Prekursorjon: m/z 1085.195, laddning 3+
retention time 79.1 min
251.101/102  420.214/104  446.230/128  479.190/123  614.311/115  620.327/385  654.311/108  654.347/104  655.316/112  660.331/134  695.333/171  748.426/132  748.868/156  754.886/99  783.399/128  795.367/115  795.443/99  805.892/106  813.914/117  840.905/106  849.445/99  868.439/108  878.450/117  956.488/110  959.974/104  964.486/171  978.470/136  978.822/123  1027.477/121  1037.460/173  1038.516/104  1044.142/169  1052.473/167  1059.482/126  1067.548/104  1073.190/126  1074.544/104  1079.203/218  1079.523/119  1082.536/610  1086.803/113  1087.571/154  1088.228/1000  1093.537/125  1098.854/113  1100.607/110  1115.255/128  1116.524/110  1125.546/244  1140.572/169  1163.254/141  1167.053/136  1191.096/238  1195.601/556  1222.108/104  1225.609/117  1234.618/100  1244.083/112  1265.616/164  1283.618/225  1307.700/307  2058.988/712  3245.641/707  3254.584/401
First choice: VYLYDLTNNVPLADYYADQTTSLTVGDTK
Estimated confidence: 90%
Mods: none; Monoisotopic mass: 3252.5714 Da; Share of listed intensity explained: 24%; Bonds covered: 8 of 28; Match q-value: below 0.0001; Source protein: DUF4270 domain-containing protein (SAMN05444388_10815, A0A1M5R535); Precursor neutral mass: 3252.563 Da; Order not fixed by the main ion series: V1-D5, P11-A17, D18-L23, T24-V25, G26-K29
Assignments:
251.101/102(n/a)  420.214/104(y4)  446.230/128(n/a)  479.190/123(n/a)  614.311/115(n/a)  620.327/385(y6)  654.311/108(b5)  654.347/104(n/a)  655.316/112(n/a)  660.331/134(y13-17^2)  695.333/171(n/a)  748.426/132(n/a)  748.868/156(n/a)  754.886/99(n/a)  783.399/128(n/a)  795.367/115(n/a)  795.443/99(n/a)  805.892/106(n/a)  813.914/117(n/a)  840.905/106(n/a)  849.445/99(n/a)  868.439/108(b7)  878.450/117(n/a)  956.488/110(n/a)  959.974/104(n/a)  964.486/171(b8-18)  978.470/136(n/a)  978.822/123(n/a)  1027.477/121(n/a)  1037.460/173(n/a)  1038.516/104(n/a)  1044.142/169(n/a)  1052.473/167(n/a)  1059.482/126(n/a)  1067.548/104(n/a)  1073.190/126(n/a)  1074.544/104(n/a)  1079.203/218(p-18^3)  1079.523/119(y20^2)  1082.536/610(n/a)  1086.803/113(n/a)  1087.571/154(n/a)  1088.228/1000(n/a)  1093.537/125(n/a)  1098.854/113(n/a)  1100.607/110(n/a)  1115.255/128(n/a)  1116.524/110(n/a)  1125.546/244(n/a)  1140.572/169(n/a)  1163.254/141(n/a)  1167.053/136(n/a)  1191.096/238(n/a)  1195.601/556(b10)  1222.108/104(n/a)  1225.609/117(n/a)  1234.618/100(n/a)  1244.083/112(y23^2)  1265.616/164(y12)  1283.618/225(n/a)  1307.700/307(n/a)  2058.988/712(y19)  3245.641/707(n/a)  3254.584/401(n/a)

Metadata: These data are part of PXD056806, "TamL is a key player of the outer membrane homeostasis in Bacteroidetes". Sample organism: Flavobacterium johnsoniae. Recorded for this sample: medium: CYE medium. The digestion used trypsin. MS instrument: timsTOF Pro.